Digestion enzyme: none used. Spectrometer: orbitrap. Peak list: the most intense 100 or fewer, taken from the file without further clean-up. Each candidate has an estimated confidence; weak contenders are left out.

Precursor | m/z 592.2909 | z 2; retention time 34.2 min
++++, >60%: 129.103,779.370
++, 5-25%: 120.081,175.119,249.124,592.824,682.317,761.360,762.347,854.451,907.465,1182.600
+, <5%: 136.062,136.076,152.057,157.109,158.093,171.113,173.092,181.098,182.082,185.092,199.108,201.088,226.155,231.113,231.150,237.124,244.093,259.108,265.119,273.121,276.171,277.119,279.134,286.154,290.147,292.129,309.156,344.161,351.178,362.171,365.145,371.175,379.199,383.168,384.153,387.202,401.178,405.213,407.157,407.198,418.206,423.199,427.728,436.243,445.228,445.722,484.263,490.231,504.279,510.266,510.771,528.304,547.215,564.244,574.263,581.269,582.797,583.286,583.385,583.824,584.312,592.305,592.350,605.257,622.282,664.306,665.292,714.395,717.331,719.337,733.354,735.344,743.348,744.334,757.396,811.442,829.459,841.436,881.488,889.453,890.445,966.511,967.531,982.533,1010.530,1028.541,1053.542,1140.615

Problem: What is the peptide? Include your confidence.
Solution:
#1 EFKPTYQDR | almost certain

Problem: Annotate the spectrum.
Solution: y6 = 779.370, y1 = 175.119, a2 = 249.124, y7 = 907.465, y5 = 682.317, y6-NH3 = 762.347, F immonium = 120.081, y6-H2O = 761.360, y4 = 581.269, Y immonium = 136.076, internal FK = 276.171, internal PTYQD = 605.257, y3 = 418.206, internal PT = 199.108, y1-NH3 = 158.093, internal PT-H2O = 181.098, y4-NH3 = 564.244, y3-NH3 = 401.178, internal PT-CO = 171.113, internal PTYQ = 490.231, internal PTY-H2O = 344.161, y7-NH3++ = 445.722, internal KP = 226.155, y5-H2O = 664.306, y2 = 290.147, precursor-H2O++ = 583.286, y2-NH3 = 273.121, internal PTY = 362.171, internal YQ = 292.129, b3 = 405.213, internal YQD = 407.157, b2-H2O = 259.108, y7-H2O++ = 445.228, y7-H2O = 889.453, b2 = 277.119, y5-NH3 = 665.292, internal TY-CO = 237.124, b3-H2O = 387.202, internal QD = 244.093, y1-H2O = 157.109, internal TY = 265.119